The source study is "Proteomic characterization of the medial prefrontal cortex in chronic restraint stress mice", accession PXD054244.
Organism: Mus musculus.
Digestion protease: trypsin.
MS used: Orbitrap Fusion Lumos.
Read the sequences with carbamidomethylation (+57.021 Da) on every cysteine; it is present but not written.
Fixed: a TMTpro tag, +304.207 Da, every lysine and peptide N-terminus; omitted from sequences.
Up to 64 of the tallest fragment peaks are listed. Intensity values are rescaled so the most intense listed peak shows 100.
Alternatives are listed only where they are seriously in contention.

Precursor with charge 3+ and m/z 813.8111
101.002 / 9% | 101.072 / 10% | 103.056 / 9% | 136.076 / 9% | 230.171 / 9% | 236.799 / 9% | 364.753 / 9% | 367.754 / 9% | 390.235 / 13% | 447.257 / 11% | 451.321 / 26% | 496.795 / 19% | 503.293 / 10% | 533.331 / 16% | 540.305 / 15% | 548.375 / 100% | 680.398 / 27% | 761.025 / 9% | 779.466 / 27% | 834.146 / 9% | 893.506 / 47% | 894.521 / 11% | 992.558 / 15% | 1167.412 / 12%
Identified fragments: 451.321 y1 +K, 548.375 y2 +P, 533.331 b2 +ID, 680.398 b3 +F, 779.466 b4 +V, 893.506 b5 +N, 101.072 imm(Q)
Possible sequences:
1. IDFVNVSSQLLEELPK: high, 90%
Mods: only the fixed ones
Molecular formula: C99[13C]14H185N21[15N]4O33
Calculated monoisotopic mass: 2438.3918 Da
Precursor mass error: +8.1 ppm
Matched intensity: 58%
Bonds covered: 6 of 15
Protein: Exocyst complex component 1 (Exoc1, Q6P1Y9)
Protein positions: 127-142
Protein's organism: Mus musculus
Observed mass: 2438.411 Da
Order not fixed by the main ion series: I1-D2, V6-L14